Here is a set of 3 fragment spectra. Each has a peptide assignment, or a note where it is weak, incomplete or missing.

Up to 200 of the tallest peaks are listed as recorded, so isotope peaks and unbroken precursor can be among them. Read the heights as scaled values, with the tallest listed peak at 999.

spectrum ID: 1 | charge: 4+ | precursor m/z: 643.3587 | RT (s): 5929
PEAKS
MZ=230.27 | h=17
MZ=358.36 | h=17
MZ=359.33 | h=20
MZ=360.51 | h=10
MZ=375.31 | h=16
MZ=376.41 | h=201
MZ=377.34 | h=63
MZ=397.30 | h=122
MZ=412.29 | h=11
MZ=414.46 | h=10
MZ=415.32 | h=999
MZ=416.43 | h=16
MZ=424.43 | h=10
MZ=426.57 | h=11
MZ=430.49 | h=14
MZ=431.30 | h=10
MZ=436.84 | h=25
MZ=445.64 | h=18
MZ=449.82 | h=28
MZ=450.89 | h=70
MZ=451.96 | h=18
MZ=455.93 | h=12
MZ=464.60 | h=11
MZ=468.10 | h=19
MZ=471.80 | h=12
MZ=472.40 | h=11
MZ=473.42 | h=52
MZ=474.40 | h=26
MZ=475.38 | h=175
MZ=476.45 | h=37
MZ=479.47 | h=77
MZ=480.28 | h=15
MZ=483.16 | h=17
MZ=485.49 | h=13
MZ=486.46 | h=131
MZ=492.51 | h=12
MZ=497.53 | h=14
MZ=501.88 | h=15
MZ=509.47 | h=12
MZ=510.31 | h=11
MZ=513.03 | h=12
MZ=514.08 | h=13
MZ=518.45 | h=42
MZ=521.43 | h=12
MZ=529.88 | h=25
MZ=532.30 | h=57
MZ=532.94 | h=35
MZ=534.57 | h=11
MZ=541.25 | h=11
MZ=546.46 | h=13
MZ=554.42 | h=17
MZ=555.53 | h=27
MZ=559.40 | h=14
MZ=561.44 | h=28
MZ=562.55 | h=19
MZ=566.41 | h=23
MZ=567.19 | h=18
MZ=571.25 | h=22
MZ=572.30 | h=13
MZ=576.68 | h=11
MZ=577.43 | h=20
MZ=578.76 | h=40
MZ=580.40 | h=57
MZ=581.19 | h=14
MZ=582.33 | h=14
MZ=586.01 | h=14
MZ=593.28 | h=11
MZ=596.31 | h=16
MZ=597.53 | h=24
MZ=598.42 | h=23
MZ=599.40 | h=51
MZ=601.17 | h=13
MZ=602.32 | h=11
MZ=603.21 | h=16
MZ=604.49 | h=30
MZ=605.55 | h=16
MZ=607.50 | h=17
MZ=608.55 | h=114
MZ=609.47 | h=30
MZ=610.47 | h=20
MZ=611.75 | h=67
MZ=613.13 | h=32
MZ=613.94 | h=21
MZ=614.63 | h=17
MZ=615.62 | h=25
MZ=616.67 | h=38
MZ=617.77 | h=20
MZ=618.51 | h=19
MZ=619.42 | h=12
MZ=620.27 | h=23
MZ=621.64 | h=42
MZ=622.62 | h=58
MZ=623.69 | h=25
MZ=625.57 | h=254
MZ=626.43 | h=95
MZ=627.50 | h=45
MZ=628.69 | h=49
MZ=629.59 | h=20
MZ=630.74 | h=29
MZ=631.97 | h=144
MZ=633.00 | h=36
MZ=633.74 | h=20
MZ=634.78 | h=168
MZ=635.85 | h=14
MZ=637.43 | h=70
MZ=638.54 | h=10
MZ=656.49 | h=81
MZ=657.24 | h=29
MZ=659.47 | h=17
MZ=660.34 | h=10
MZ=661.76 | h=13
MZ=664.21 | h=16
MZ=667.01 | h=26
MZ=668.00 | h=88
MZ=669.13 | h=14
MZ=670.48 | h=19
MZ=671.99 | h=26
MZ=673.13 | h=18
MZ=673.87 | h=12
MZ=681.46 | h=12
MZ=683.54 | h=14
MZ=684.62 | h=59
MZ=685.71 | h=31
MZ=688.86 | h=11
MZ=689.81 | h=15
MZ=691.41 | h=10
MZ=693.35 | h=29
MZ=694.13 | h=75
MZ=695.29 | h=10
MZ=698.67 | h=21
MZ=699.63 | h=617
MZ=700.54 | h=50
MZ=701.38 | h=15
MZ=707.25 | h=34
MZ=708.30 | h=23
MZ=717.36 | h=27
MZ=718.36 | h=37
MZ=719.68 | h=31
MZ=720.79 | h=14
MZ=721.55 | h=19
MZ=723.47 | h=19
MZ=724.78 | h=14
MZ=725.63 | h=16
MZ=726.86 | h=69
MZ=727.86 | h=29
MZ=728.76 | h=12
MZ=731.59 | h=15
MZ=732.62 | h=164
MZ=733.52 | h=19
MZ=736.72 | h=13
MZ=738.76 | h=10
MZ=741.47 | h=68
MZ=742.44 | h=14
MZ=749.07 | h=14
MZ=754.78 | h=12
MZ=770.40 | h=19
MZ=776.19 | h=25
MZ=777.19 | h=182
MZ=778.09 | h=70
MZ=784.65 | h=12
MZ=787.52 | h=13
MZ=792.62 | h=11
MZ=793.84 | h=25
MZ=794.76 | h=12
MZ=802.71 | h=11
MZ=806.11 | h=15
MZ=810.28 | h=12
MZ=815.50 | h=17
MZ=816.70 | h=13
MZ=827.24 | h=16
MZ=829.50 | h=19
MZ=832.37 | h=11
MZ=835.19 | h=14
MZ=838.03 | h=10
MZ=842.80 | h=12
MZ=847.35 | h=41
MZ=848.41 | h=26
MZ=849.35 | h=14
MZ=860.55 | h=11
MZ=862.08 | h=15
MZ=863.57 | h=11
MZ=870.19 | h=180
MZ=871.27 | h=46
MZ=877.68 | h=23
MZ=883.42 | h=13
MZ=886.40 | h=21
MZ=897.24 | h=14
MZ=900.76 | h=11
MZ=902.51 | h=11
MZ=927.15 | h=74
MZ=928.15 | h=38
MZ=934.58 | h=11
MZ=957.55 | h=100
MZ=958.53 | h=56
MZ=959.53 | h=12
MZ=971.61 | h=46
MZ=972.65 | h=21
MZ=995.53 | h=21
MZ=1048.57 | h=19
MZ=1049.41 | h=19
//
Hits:
- [TMT6plex]-TQTRLEGEVTPNSLSTSYK[TMT6plex] picked at isotope +1, 0.40
Precursor neutral mass: 2569.406 Da (M+1 peak)
Assignments: 376.41 -> y1, 415.32 -> b5^2, 608.55 -> y3-H2O, 699.63 -> b4-NH3, 377.34 -> y1 M+1, 700.54 -> b4-NH3 M+1

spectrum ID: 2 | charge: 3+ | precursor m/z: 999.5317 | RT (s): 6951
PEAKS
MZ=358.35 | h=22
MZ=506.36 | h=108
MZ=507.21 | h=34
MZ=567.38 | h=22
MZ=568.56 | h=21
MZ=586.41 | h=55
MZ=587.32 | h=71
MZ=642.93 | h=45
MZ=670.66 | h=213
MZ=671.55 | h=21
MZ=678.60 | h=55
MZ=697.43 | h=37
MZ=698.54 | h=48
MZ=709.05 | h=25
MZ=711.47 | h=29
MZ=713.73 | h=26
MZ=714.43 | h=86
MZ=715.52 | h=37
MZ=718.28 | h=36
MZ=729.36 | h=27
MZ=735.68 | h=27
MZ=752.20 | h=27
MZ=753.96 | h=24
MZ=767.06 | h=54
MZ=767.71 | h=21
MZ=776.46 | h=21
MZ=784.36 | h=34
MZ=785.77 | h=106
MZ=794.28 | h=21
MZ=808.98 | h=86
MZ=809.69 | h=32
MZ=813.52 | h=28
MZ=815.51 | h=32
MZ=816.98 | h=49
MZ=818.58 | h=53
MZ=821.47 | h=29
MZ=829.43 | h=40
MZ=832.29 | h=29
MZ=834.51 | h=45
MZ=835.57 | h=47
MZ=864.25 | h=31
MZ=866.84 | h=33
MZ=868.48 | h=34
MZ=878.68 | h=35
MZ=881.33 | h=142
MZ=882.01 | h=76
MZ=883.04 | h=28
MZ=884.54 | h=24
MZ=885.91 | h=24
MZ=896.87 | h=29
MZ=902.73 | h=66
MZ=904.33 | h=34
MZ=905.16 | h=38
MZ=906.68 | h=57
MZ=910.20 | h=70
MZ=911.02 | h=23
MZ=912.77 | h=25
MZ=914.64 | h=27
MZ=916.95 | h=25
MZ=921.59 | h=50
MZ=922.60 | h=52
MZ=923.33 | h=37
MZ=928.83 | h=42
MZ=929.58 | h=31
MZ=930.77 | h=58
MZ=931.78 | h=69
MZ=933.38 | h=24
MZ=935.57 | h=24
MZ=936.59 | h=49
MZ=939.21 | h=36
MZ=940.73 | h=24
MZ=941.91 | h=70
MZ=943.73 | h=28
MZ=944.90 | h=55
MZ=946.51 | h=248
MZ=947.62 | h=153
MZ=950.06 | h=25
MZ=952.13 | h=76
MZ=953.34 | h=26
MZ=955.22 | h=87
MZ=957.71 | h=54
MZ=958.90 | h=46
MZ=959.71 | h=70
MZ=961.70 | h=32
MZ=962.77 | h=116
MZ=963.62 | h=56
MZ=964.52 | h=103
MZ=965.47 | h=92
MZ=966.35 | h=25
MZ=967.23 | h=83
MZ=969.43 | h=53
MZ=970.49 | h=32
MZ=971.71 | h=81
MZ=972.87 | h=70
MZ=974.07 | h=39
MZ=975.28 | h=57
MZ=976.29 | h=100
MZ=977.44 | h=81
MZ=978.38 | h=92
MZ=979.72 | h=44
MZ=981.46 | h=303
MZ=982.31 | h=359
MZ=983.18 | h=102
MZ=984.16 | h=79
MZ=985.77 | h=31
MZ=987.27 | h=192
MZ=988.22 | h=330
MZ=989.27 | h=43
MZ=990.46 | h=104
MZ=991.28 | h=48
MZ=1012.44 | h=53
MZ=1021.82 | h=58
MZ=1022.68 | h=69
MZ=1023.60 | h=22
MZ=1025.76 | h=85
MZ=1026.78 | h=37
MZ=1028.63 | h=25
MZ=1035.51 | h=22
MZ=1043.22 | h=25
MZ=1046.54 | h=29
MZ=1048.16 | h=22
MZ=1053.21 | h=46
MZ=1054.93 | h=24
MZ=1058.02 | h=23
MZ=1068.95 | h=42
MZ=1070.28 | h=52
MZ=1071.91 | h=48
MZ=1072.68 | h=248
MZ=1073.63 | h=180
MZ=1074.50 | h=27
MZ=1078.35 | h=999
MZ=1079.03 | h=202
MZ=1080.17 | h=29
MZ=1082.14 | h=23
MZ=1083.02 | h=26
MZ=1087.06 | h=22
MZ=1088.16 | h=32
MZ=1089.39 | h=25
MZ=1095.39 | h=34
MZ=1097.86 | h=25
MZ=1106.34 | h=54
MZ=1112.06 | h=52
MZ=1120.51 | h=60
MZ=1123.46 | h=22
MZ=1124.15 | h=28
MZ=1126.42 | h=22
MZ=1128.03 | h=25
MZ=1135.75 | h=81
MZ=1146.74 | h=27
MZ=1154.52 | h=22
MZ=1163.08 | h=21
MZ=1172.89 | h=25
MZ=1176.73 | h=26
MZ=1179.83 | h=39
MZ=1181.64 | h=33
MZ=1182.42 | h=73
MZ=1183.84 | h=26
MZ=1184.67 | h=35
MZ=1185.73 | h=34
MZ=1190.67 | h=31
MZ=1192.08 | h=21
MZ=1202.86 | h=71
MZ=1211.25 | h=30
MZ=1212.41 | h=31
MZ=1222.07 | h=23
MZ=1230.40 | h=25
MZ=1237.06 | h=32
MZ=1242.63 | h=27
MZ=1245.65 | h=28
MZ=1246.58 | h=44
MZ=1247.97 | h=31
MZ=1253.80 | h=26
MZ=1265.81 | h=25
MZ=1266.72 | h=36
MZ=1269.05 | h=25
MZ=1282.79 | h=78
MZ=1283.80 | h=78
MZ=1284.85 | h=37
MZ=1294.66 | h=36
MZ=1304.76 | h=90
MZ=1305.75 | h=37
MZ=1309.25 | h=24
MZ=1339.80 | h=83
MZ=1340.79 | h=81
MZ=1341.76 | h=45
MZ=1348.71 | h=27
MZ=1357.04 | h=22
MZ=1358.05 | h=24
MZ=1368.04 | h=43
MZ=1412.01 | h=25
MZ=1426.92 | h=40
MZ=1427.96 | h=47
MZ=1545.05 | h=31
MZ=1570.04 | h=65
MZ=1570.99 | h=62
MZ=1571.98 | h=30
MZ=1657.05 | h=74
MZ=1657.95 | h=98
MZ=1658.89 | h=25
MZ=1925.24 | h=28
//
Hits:
- [TMT6plex]-SPGSIFQPQLADVSPGLPAAQ[Deamidated]AQPSFR, 0.35
- [TMT6plex]-SPGSIFQPQLADVSPGLPAAQAQ[Deamidated]PSFR, 0.30
- [TMT6plex]-SPGSIFQPQLADVSPGLPAAQAQPSFR picked at isotope +1, 0.10
Precursor neutral mass: 2995.573 Da
Assignments for the first candidate: 506.36 -> y4, 834.51 -> y7, 976.29 -> y9, 670.66 -> y13^2, 714.43 -> y14^2, 818.58 -> b6, 946.51 -> b7, 785.77 -> b13^2, 1657.05 -> b14, 962.77 -> b17^2, 1025.76 -> b8-H2O or y20^2, 507.21 -> y4 M+1, 947.62 -> b7 M+1

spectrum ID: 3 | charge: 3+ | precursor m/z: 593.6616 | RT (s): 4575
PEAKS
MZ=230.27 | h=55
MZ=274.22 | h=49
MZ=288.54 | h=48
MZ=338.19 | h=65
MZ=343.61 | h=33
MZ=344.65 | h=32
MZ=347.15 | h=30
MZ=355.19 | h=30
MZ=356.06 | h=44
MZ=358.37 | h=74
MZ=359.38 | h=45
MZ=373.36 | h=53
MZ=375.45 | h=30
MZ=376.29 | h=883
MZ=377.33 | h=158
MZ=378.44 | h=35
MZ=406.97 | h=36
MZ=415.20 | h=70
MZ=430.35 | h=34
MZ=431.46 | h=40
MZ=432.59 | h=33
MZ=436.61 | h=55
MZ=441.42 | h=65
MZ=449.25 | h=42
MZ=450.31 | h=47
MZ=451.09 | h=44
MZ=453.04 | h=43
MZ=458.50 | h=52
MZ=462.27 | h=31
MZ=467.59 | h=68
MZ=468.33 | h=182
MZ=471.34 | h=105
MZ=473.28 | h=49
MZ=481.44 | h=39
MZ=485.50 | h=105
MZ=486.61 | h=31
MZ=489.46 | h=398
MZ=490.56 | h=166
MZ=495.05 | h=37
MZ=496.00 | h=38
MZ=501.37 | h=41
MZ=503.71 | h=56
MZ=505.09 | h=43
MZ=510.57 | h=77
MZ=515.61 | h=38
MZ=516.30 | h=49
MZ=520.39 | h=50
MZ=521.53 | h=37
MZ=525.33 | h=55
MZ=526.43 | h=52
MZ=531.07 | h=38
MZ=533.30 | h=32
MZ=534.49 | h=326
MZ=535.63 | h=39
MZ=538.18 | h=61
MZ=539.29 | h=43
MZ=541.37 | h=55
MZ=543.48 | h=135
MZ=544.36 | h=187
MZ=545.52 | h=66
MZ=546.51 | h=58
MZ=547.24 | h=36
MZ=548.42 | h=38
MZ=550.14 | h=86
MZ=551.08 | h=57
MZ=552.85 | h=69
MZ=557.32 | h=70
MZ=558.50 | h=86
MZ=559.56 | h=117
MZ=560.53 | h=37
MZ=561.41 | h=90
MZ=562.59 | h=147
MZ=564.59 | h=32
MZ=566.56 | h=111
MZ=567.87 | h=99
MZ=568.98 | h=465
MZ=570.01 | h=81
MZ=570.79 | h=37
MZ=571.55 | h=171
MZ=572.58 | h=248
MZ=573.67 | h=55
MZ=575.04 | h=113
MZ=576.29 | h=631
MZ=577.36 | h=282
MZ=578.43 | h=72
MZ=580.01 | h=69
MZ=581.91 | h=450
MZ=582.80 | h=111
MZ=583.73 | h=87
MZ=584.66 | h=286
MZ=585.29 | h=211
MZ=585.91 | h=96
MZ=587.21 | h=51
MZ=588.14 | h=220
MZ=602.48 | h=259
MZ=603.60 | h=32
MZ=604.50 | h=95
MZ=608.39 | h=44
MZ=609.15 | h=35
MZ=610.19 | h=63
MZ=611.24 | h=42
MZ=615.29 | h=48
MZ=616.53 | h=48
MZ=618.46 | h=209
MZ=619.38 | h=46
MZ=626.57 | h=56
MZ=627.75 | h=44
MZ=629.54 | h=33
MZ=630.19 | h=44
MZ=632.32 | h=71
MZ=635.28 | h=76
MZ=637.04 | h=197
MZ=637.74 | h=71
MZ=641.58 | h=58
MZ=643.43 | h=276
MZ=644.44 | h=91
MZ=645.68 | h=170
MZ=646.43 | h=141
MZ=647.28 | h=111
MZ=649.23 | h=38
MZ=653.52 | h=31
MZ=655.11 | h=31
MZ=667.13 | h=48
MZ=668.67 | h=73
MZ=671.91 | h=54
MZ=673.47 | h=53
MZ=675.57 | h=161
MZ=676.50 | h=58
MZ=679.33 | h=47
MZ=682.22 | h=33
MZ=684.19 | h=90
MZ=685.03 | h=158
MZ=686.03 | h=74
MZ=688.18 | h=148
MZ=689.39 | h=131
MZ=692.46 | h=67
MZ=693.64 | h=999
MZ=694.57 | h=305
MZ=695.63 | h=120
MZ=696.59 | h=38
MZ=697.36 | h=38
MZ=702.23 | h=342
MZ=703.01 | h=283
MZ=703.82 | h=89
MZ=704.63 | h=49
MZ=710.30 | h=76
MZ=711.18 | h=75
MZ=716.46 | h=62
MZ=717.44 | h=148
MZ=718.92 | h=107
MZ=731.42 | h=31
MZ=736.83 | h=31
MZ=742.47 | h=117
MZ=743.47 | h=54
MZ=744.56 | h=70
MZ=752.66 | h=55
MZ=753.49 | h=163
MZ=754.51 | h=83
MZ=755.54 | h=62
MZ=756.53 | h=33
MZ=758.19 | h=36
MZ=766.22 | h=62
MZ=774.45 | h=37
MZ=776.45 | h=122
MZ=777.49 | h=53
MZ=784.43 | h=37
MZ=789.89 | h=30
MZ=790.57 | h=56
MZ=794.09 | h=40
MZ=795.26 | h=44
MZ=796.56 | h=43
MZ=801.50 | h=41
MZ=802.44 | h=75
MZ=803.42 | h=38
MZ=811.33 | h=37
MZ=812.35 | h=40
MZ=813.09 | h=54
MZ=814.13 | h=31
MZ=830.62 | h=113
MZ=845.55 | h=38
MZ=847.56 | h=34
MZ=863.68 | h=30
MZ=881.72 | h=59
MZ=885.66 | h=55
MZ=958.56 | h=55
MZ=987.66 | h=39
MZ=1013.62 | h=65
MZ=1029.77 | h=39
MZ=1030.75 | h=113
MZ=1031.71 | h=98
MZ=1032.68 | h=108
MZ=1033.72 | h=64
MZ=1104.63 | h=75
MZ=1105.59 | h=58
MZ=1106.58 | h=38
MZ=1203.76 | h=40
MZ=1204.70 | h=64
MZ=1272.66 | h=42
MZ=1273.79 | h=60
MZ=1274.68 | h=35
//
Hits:
- TSQLNVGTSTDVSLK[TMT6plex], 0.99
Modifications: a TMT 6/10/11-plex tag on K15; Explained intensity: 32%; Precursor neutral mass: 1777.963 Da; Stretches of unproven order: T1-L4, G7-T8, S9-T10
Assignments: 376.29 -> y1, 489.46 -> y2, 576.29 -> y3, 675.57 -> y4, 790.57 -> y5, 568.98 -> y9^2, 618.46 -> y10^2, 430.35 -> b4, 544.36 -> b5, 643.43 -> b6, 801.50 -> b8, 1104.63 -> b11, 602.48 -> b12^2, 702.23 -> b14^2, 558.50 -> y3-H2O, 637.04 -> b13-H2O^2, 693.64 -> b14-H2O^2, 377.33 -> y1 M+1, 490.56 -> y2 M+1, 545.52 -> b5 M+1, 577.36 -> y3 M+1, 644.44 -> b6 M+1, 676.50 -> y4 M+1, 1105.59 -> b11 M+1

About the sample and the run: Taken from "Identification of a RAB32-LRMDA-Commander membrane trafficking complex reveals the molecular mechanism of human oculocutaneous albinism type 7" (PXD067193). The sample was taken from Homo sapiens. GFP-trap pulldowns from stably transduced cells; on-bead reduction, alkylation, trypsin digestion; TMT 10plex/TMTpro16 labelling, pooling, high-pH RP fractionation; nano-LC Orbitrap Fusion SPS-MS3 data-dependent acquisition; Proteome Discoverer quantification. The sample: material: GFP-trap pulldown from cultured cells; treatment: GFP-trap pull-down; method: TMT 10plex, high-pH fractionated, SPS-MS3, Proteome Discoverer result file. The digesting enzyme was trypsin. Note that fragmentation was by CID. Low-resolution MS/MS; allow 0.5 m/z on fragment masses.